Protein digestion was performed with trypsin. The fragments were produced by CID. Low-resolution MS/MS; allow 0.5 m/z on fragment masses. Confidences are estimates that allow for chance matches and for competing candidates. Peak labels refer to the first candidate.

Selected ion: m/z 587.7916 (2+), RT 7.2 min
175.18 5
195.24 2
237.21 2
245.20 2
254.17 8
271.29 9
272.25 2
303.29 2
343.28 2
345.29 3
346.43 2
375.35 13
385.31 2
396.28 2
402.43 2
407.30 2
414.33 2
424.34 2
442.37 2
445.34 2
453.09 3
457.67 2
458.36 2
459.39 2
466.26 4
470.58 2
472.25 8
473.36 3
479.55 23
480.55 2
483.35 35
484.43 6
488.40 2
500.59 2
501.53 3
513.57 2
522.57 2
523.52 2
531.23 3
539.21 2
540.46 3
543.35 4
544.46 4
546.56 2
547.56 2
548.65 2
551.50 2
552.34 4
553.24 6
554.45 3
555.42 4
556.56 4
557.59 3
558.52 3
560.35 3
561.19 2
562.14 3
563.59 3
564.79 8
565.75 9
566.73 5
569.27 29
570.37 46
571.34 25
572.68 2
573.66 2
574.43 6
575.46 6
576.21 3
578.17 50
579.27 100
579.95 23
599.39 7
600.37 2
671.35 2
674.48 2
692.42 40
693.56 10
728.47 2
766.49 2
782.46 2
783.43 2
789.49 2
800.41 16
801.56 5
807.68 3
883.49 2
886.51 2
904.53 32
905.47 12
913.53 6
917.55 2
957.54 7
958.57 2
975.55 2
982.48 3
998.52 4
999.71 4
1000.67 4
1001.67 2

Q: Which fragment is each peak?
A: 175.18 y1, 254.17 b2-NH3, 271.29 b2, 375.35 y3, 466.26 b4-NH3, 483.35 b4, 484.43 b4 iso1, 552.34 b5-H2O, 553.24 b5-NH3, 570.37 b5, 579.27 parent-H2O(2+), 671.35 b6, 692.42 y6, 693.56 y6 iso1, 800.41 b7, 801.56 b7 iso1, 886.51 y8-H2O, 904.53 y8, 905.47 y8 iso1, 913.53 b8, 982.48 b9-H2O

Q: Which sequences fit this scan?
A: NRPDSTELSR
Match confidence: highly likely

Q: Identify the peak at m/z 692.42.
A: m/z 692.42, ion y6, the last 6 residues (STELSR), charge 1+.

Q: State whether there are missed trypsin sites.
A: No.